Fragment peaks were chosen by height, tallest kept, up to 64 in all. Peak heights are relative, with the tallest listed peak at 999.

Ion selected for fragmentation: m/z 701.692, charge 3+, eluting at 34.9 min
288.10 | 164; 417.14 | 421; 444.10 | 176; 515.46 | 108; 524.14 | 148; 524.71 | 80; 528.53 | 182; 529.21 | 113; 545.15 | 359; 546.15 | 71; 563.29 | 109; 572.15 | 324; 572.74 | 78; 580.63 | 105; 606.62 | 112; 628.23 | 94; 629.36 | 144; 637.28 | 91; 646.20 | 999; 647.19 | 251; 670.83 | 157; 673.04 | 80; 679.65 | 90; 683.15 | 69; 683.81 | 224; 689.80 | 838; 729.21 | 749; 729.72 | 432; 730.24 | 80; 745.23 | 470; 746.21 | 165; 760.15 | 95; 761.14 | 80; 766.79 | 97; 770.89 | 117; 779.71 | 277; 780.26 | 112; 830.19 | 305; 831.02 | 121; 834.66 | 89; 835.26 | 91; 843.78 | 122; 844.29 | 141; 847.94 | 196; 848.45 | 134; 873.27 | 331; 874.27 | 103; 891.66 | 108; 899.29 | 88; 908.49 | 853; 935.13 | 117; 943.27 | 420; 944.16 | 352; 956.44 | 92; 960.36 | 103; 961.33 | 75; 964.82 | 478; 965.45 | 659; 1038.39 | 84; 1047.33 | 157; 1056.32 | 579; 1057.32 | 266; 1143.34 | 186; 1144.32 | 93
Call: (ac)-MNRHHLQDHFLEIDKK
Certainty: leaning, 80%
Other contenders: other [doubtful, 20%]
Peak identities: 745.23 y6, 515.46 y8++, 572.74 y9++, 637.28 y10++, 830.19 y13++, 908.49 y14++, 965.45 y15++, 288.10 b2, 444.10 b3, 606.62 b9++, 572.15 b13+++, 563.29 b4-H2O, 670.83 b10-H2O++, 848.45 b13-H2O++, 746.21 y6 13C

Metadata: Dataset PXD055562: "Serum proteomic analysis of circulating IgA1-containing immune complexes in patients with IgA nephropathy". Sample origin: Homo sapiens. Protease: trypsin. Instrument: LTQ Orbitrap Velos. Fragment tolerance: 0.5 m/z.